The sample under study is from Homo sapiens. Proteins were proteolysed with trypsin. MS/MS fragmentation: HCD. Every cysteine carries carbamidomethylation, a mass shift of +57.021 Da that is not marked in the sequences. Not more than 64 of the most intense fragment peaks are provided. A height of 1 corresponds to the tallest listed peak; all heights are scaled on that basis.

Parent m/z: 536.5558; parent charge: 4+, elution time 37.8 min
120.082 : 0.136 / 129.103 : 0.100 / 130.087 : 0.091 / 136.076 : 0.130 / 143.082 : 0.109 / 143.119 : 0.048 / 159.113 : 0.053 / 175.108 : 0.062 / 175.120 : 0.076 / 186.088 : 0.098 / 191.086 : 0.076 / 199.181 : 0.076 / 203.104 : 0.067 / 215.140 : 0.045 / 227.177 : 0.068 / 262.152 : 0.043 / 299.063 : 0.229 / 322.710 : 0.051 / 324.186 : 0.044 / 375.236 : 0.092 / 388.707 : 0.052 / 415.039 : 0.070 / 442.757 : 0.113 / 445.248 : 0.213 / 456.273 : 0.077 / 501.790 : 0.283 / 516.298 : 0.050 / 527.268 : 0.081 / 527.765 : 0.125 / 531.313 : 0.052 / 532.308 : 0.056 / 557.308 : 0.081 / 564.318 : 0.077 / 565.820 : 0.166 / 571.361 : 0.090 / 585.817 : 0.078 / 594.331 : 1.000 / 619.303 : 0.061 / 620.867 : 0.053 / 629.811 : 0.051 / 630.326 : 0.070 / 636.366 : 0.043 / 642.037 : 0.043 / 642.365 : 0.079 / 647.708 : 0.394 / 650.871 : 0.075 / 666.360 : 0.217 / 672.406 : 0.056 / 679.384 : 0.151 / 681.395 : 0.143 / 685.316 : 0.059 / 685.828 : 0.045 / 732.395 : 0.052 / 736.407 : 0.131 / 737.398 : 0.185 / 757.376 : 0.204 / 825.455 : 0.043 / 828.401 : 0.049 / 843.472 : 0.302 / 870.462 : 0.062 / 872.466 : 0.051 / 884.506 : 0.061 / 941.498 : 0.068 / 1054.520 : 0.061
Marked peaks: y_1 +R (175.120); y_2 +S (262.152); y_5(2+) +TQR (324.186); y_6(2+) +E (388.707); y_7(2+) +L (445.248); y_8(2+) +I (501.790); y_9(2+) +Q (565.820); y_10(2+) +G (594.331); y_11(2+) +L (650.871); y_12(2+) +G (679.384); y_13(2+) +N (736.407); y_17(3+) (647.708); y_18(3+) +T (681.395); b_2 +TT (203.104); b_6 (672.406); b_8 +NG (843.472); y_7-17 (872.466); y_9-17(2+) (557.308); y_10-17(2+) (585.817); y_11-17(2+) (642.365); b_8-18 (825.455); a_2 (175.108); int GQ (186.088); int IL-28 (199.181); int TL (215.140); int IL (227.177)
Assignment: TTLRSINGLGQILETQRSR (0.50) / TTIRSINGLGQILETQRSR (0.50)
Precursor neutral mass: 2142.194 Da